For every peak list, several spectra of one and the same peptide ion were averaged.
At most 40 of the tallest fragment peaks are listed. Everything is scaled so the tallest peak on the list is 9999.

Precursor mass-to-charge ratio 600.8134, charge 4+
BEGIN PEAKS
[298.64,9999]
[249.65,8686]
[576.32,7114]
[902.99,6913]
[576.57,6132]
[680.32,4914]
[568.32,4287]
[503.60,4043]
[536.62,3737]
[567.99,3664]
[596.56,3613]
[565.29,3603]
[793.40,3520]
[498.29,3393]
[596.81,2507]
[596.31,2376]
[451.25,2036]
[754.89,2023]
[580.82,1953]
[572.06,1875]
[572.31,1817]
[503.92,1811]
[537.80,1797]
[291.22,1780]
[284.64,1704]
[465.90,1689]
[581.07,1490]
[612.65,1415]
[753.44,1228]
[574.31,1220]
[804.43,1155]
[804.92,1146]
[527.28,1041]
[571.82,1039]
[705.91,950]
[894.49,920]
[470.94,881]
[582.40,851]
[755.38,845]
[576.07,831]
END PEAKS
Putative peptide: [iTRAQ4plex]-NRT[Phospho]PSDVK[iTRAQ4plex]ELVLDNC[Carbamidomethyl]K[iTRAQ4plex]
ID confidence: very high, 98%
Molecular formula: C90[13C]9H171N27[15N]3O34PS | Bonds covered: 9 of 15 | Protein: Acidic leucine-rich nuclear phosphoprotein 32 family member A (Anp32a, O35381) | Order not fixed by the main ion series: N1-T3, P4-D6, V7-E9
Marked peaks: 298.64 is b3++, 249.65 is b3-H3PO4++, 576.32 is prec-H3PO4++++, 902.99 is y13++, 576.57 is prec-H3PO4++++ M+1, 680.32 is y4, 503.60 is b10+++, 536.62 is b11+++, 596.56 is prec-NH3++++, 565.29 is y3, 793.40 is y5, 498.29 is b3-H3PO4, 596.81 is prec-NH3++++ M+1, 596.31 is prec-H2O++++, 451.25 is y2, 754.89 is b10++, 503.92 is b10+++ M+1, 291.22 is y1, 465.90 is b9+++, 612.65 is b13+++, 753.44 is y10++, 574.31 is b12+++, 804.43 is b11++, 804.92 is b11++ M+1, 705.91 is b10-H3PO4++, 894.49 is y13-NH3++, 755.38 is b10++ M+1

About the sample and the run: The specimen is from Mus musculus. Fragmentation | HCD.